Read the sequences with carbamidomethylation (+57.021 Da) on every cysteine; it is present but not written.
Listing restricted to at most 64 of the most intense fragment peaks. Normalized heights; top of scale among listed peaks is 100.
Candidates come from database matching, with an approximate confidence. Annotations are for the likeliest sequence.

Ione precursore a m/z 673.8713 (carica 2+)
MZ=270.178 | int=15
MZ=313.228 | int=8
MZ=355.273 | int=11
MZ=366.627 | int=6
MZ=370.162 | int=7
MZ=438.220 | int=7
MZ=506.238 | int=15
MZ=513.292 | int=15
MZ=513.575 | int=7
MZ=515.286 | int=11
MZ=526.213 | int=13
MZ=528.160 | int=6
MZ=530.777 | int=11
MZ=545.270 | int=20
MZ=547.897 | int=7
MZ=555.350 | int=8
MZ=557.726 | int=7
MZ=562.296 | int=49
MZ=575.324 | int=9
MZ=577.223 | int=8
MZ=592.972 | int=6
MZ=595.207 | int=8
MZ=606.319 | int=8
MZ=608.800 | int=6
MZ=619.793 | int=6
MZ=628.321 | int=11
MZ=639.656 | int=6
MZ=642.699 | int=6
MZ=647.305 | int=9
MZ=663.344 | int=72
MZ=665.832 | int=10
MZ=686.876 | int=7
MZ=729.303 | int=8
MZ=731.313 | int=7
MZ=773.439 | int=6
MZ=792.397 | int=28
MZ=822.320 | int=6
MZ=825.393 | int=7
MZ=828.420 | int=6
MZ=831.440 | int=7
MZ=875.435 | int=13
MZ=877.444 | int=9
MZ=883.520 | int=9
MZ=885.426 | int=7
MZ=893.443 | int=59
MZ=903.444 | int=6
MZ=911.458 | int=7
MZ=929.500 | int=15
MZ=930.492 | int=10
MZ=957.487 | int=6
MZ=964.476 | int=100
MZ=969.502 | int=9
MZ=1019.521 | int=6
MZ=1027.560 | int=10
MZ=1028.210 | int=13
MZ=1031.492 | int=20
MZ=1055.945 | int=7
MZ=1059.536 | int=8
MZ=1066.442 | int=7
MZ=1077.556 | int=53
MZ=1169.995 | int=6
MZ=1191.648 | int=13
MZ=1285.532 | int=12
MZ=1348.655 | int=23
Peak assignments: y5+ 562.296; y6+ 663.344; y7+ 792.397; y8+ 893.443; y9+ 964.476; y10+ 1077.556; b3+ 270.178; b6+ 555.350; y5-NH3+ 545.270; y8-H2O+ 875.435; y8-H2O++ 438.220; y10-H2O+ 1059.536; y10-NH3++ 530.777
Suggested sequence: GVIIATETPNGFK (confidence 0.99)
Molecular formula: C61H99N15O19; Theoretical neutral mass: 1345.7242 Da; Mass error: +2.9 ppm; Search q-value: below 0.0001; Residues whose order the peaks leave open: G1-I3, P9-K13

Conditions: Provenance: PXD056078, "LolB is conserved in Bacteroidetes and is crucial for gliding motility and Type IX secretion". Sample: Flavobacterium johnsoniae. For digestion, trypsin was used. Analysis was carried out on timsTOF Pro.